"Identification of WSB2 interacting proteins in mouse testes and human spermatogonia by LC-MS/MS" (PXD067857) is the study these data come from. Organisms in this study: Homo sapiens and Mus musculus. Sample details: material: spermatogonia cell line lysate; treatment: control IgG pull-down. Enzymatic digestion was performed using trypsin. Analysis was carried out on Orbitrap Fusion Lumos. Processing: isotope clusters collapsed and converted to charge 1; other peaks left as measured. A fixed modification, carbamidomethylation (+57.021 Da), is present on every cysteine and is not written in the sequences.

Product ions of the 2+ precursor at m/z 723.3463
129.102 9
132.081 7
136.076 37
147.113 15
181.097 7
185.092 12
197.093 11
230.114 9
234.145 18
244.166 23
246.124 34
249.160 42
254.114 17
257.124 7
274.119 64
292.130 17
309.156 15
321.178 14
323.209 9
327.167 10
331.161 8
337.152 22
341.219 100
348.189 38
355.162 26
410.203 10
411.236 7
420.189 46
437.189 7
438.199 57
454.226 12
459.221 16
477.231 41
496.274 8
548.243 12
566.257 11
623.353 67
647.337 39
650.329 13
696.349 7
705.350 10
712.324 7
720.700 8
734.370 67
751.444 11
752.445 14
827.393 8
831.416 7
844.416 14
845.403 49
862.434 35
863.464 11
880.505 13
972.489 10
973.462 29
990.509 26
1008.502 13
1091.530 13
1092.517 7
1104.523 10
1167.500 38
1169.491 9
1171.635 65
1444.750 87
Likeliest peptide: VD(-h2o)GTTQQSGIENSK
Conf.: 85%
Other candidates: another sequence or form (15%)
Mods: dehydration on D2
Elemental formula: C58H96N18O25
Intensity explained: 37%
Bond coverage: 10 of 13
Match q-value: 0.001
Order taken from the database: V1-D2, T5-Q6, G9-I10
Ions assigned:
129.102 9 y1-H2O
132.081 7 ?
136.076 37 ?
147.113 15 y1
181.097 7 ?
185.092 12 ?
197.093 11 b2
230.114 9 ?
234.145 18 y2
244.166 23 ?
246.124 34 ?
249.160 42 ?
254.114 17 b3
257.124 7 ?
274.119 64 ?
292.130 17 ?
309.156 15 ?
321.178 14 ?
323.209 9 ?
327.167 10 a4
331.161 8 y3-NH3
337.152 22 b4-H2O
341.219 100 ?
348.189 38 y3
355.162 26 b4
410.203 10 ?
411.236 7 ?
420.189 46 ?
437.189 7 ?
438.199 57 b5-H2O
454.226 12 ?
459.221 16 y4-H2O
477.231 41 y4
496.274 8 ?
548.243 12 ?
566.257 11 b6-H2O
623.353 67 ?
647.337 39 y6
650.329 13 ?
696.349 7 ?
705.350 10 ?
712.324 7 b7
720.700 8 ?
734.370 67 y7
751.444 11 ?
752.445 14 ?
827.393 8 ?
831.416 7 ?
844.416 14 y8-H2O
845.403 49 y8-NH3
862.434 35 y8
863.464 11 ?
880.505 13 ?
972.489 10 ?
973.462 29 y9-NH3
990.509 26 ?
1008.502 13 ?
1091.530 13 y10
1092.517 7 ?
1104.523 10 ?
1167.500 38 ?
1169.491 9 ?
1171.635 65 ?
1444.750 87 ?